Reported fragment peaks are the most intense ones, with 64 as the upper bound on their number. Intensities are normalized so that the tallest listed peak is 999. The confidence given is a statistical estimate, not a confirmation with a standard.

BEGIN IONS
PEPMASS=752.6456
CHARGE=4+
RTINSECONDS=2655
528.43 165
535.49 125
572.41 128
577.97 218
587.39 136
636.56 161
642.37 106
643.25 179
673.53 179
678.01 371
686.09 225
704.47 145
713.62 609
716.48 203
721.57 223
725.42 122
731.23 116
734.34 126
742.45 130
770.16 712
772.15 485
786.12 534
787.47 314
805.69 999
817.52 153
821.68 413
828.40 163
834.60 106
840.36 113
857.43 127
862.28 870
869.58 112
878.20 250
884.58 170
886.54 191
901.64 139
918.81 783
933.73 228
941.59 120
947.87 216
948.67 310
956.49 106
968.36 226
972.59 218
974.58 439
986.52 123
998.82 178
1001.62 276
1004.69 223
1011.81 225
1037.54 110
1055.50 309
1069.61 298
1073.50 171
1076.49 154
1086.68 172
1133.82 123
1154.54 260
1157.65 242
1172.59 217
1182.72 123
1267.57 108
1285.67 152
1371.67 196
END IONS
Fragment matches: 704.47 -> y(6) | 817.52 -> y(7) +I | 1069.61 -> y(9) +HD | 535.49 -> y(9)^2 | 1182.72 -> y(10) +L | 642.37 -> y(11)^2 +T | 678.01 -> y(12)^2 +A | 713.62 -> y(13)^2 +A | 770.16 -> y(14)^2 +L | 805.69 -> y(15)^2 +A | 862.28 -> y(16)^2 +I | 918.81 -> y(17)^2 +I | 1011.81 -> y(19)^2 +SV | 1076.49 -> y(20)^2 +E | 1133.82 -> y(21)^2 +D | 742.45 -> b(7) | 857.43 -> b(8) +D | 986.52 -> b(9) +E | 1073.50 -> b(10) +S | 1172.59 -> b(11) +V | 1285.67 -> b(12) +I | 840.36 -> b(8)-17 | 1055.50 -> b(10)-18 | 1154.54 -> b(11)-18 | 1267.57 -> b(12)-18 | 968.36 -> y(18)^2 or b(9)-18
Putative peptide: QQGLDEADESVIIALAATLHDIGHVVHR
ID confidence: near certain, 99%
Chemical formula: C130H211N39O43
Error: +0.3 ppm
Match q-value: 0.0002
Neutral mass: 3006.553 Da

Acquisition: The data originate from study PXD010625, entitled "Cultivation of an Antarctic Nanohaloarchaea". Experimental condition: run type: fraction series; organism: Candidatus Nanohaloarchaeum antarcticus with Halorubrum lacusprofundi (enrichment co-culture); material: cells (whole cell protein extract); extract: SDS-PAGE gel slice, in-gel trypsin digest; fraction: gel slice below 52 kDa. Proteins were subjected to digestion with trypsin. Spectrometer: Orbitrap Fusion Lumos. Low-resolution MS/MS; allow 0.5 m/z on fragment masses.